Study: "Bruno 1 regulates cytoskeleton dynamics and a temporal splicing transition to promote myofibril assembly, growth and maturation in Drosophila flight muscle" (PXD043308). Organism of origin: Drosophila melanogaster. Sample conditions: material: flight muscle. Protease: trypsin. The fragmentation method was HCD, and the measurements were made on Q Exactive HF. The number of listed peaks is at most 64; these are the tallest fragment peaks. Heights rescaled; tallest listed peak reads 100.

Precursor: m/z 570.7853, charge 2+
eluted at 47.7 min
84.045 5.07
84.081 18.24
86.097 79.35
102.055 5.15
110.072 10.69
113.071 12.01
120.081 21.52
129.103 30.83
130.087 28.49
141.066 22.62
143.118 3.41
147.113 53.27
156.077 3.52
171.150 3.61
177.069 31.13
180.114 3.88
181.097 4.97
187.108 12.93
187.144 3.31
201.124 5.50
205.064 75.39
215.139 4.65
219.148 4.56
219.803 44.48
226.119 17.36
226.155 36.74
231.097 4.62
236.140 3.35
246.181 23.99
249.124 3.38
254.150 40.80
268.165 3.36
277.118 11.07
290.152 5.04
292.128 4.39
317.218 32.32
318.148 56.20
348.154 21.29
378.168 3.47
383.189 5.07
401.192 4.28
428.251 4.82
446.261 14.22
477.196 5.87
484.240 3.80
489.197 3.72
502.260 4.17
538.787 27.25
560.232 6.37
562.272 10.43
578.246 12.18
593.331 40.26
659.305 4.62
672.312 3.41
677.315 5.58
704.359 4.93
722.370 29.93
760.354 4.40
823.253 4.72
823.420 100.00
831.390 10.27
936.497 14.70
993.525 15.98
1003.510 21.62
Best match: M[Oxidation]GLTEFEAVK
Reliability: firm
Chemical formula: C50H81N11O17S
Error: +2.4 ppm
Matched intensity: 78%
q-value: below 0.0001
Organism: Drosophila melanogaster
Precursor neutral mass: 1139.556 Da
Order taken from the database: none
Marked peaks: 84.045 -> imm E-H2O | 84.081 -> imm K-NH3 | 86.097 -> imm L/I | 102.055 -> imm E | 120.081 -> imm F | 129.103 -> y1-H2O | 130.087 -> y1-NH3 | 141.066 -> b2-CH4SO | 147.113 -> y1 | 177.069 -> a2 | 187.144 -> internal LT-CO | 205.064 -> b2 | 215.139 -> internal LT | 231.097 -> internal TE | 246.181 -> y2 | 249.124 -> internal EF-CO | 254.150 -> b3-CH4SO | 277.118 -> internal EF | 290.152 -> a3 | 317.218 -> y3 | 318.148 -> b3 | 348.154 -> internal FEA | 378.168 -> internal TEF | 428.251 -> y4-H2O | 446.261 -> y4 | 477.196 -> internal EFEA | 484.240 -> b5-CH4SO | 538.787 -> p-CH4SO^2+ | 562.272 -> p-NH3^2+ | 593.331 -> y5 | 704.359 -> y6-H2O | 722.370 -> y6 | 760.354 -> b7-CH4SO | 823.420 -> y7 | 831.390 -> b8-CH4SO | 936.497 -> y8 | 993.525 -> y9